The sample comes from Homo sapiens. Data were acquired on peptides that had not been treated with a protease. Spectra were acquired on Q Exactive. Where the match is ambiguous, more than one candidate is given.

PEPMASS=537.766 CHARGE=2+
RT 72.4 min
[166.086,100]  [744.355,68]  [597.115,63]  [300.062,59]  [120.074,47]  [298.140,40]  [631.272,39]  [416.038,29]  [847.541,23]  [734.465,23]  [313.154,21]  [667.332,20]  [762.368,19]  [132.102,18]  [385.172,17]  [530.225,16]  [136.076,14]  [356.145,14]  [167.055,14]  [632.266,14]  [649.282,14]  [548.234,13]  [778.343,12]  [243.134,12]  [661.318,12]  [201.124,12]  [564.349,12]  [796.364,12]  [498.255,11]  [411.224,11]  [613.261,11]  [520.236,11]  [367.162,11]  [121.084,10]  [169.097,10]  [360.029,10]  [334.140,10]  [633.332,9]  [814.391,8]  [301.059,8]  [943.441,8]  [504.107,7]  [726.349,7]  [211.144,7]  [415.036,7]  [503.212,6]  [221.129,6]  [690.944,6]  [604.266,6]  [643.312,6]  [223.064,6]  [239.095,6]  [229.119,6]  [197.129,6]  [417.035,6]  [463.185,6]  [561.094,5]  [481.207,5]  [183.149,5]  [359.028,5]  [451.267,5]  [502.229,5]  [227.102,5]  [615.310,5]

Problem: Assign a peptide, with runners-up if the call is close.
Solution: {"PAESYTFFI": "fairly high, 90%"}

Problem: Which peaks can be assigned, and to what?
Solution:
- y1, 132.102
- b2, 169.097
- b3, 298.140
- b4, 385.172
- b5, 548.234
- b6, 649.282
- b4-H2O, 367.162
- b5-H2O, 530.225
- b6-H2O, 631.272
- b7-H2O, 778.343
- a5, 520.236
- immonium Y, 136.076

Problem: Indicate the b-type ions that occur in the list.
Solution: b2, b3, b4, b5 and b6.

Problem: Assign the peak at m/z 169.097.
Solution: Peak at m/z 169.097, assigned b2: the first 2 residues (PA), charge 1+.